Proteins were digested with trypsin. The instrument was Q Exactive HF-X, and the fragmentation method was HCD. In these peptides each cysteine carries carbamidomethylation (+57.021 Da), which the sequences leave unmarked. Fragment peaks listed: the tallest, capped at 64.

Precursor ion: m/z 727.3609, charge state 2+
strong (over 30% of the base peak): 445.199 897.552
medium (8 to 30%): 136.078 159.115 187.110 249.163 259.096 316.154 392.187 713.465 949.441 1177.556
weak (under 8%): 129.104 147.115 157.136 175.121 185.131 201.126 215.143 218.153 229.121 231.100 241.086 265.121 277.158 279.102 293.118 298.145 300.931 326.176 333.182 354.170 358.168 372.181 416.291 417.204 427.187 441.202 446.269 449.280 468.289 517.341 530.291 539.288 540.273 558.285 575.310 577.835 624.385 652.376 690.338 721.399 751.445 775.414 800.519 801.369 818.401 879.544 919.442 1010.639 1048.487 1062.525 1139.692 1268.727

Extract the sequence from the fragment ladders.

Precursor (2+) at m/z 727.3609: neutral mass 1452.707 Da.

y ions, from the C-terminus, starting at water plus a proton (19.018):
y1 147.115: +128.097 = K
y2 218.153: +71.038 = A
y3 333.182: +115.029 = D
y4 446.269: +113.087 = L/I
y5 575.310: +129.041 = E
y6 690.338: +115.028 = D
y7 818.401: +128.063 = Q
y8 949.441: +131.040 = M
y9 1062.525: +113.084 = L/I
y10 1177.556: +115.031 = D
Subtract the last y ion from the whole peptide (MH+): 276.16 = a mass that would fit L/I + Y

Start at 1.007 (a proton) and follow the b series from the N-terminus:
b2 277.158: +276.151 = a mass that would fit L/I + Y
b3 392.187: +115.029 = D

Putting the steps together: [276.151 Da]DLMQDELDAK. This is not a full sequence. Leu and Ile weigh the same, so both are written L.

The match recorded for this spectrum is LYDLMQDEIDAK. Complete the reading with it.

LY accounts for the 276.151 gap (calc. 276.147).
Its calculated mass is 1452.681 Da, and the precursor gives 1452.707.

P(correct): 99%
Fragment ions:
129.10	y(1)-H2O
136.08	Y immonium
147.12	y(1)
201.13	y(2)-NH3
218.15	y(2)
249.16	a(2)
277.16	b(2)
316.15	y(3)-NH3
333.18	y(3)
358.17	int(DEI)
392.19	b(3)
446.27	y(4)
558.29	y(5)-NH3
575.31	y(5)
690.34	y(6)
801.37	y(7)-NH3
818.40	y(7)
949.44	y(8)
1062.53	y(9)
1177.56	y(10)
Further peaks fit a co-eluting peptide: SVEEIPSPVTGIVK (2+), giving b(2) 187.11, y(4) 416.29, b(4) 445.20, y(5) 517.34, y(7) 713.47, y(9) 897.55, y(10) 1010.64, y(12) 1268.73